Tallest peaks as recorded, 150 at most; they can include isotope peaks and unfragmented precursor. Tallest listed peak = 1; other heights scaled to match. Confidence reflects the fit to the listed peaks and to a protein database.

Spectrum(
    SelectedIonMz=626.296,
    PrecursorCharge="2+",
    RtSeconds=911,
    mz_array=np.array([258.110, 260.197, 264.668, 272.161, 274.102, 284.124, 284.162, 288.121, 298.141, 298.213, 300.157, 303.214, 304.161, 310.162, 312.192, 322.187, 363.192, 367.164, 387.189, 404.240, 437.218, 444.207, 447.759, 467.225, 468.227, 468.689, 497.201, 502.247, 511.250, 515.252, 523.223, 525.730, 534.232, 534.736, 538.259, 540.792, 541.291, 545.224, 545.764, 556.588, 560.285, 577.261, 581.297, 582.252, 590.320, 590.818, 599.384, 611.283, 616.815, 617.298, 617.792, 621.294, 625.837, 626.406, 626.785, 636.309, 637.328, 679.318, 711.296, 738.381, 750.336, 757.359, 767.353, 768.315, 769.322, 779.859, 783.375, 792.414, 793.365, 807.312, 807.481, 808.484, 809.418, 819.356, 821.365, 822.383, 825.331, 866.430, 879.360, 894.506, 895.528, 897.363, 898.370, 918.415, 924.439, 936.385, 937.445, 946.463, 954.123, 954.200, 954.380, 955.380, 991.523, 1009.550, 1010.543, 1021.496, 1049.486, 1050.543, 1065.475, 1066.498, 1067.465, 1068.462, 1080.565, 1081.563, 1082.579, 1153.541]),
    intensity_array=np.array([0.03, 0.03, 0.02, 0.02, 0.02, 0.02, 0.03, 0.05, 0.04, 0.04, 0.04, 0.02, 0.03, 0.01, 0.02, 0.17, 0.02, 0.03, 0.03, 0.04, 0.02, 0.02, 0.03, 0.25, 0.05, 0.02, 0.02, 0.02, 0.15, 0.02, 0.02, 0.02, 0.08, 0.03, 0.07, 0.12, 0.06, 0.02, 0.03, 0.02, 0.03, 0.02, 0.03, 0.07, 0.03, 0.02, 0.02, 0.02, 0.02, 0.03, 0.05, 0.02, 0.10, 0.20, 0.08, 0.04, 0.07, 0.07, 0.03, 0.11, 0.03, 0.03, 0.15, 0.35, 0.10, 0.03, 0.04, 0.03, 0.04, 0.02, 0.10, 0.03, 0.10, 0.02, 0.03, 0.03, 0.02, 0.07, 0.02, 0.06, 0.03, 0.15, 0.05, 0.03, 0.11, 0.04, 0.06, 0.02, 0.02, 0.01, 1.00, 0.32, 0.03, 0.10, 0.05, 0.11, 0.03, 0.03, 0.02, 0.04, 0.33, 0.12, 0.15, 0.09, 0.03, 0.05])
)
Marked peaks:
304.16	y2 +RE
467.23	y3 +Y
582.25	y4 +D
711.30	y5 +E
768.32	y6 +G
897.36	y7 +E
954.38	y8 +G
1067.47	y9 +I
534.23	y9(2+)
298.21	b3 +ALI
468.69	y8-18(2+)
767.35	b8-18
300.16	internal IGE
468.23	y3 iso1
534.74	y9(2+) iso1
769.32	y6 iso1
898.37	y7 iso1
955.38	y8 iso1
1068.46	y9 iso1
Peptide: ALIGEGEDYRE
P(correct): 99%
Formula: C53H82N14O21
Intensity explained: 45%
Cleavages seen: 8 of 10
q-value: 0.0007
Neutral mass: 1250.577 Da
Peptide ends: one end was not made by the enzyme

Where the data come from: Derived from Myxococcus xanthus. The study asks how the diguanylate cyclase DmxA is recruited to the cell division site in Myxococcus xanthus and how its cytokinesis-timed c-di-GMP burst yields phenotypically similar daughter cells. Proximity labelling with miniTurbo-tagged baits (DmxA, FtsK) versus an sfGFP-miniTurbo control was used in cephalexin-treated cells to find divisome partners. The sample: material: cells; treatment: biotin 100 µM and cephalexin 35 µg/ml; time: 4 h; medium: 1% CTT liquid medium; extract: streptavidin enrichment of biotinylated proteins, on-bead tryptic digest. For digestion, trypsin was used. For these measurements the instrument was Orbitrap Exploris 480 and fragmentation was done by HCD.